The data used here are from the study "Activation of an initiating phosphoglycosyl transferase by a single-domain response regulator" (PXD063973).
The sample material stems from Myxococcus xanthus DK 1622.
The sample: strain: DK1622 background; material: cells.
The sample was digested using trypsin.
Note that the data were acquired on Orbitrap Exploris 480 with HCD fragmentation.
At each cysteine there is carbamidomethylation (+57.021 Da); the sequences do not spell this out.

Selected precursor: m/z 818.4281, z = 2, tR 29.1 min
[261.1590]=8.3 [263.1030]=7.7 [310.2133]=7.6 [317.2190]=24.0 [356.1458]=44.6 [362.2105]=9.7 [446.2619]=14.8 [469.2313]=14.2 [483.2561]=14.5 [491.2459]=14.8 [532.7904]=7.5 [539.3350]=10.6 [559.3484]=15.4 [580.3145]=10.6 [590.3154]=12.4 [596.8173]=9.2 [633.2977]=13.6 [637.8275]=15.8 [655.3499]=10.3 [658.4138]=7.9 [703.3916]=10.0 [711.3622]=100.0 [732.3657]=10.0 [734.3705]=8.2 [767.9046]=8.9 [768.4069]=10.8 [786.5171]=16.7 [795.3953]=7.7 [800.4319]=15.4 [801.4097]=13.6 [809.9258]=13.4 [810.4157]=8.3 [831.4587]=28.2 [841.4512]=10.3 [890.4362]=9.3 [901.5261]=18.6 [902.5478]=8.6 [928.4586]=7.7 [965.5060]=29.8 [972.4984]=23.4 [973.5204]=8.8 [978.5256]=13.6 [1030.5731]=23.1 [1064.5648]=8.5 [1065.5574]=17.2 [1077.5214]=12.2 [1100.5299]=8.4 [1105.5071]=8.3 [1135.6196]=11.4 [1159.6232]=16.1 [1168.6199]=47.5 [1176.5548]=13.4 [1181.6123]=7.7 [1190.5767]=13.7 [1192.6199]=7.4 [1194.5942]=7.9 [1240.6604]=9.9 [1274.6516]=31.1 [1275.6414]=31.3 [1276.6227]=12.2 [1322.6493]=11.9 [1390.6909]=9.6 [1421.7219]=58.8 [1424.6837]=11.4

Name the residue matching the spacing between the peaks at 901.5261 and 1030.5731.
They sit 129.0470 apart, and that matches glutamate (E) (residue mass 129.0426).

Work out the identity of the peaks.
711.3622 y12 2+; 1421.7219 y12; 1274.6516 y11; 317.2190 y3; 1030.5731 y9; 901.5261 y8; 786.5171 y7; 1159.6232 y10; 637.8275 y11 2+; 559.3484 y5; 446.2619 y4; 809.9258 p-NH3 2+; 1077.5214 b9; 768.4069 y13 2+ isotope; 580.3145 y10 2+; 362.2105 b3; 1390.6909 b12; 767.9046 y13 2+; 261.1590 internal IF; 658.4138 y6; 263.1030 internal FD

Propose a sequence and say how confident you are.
TIFDEEDKVLEAVK
Probability: 99%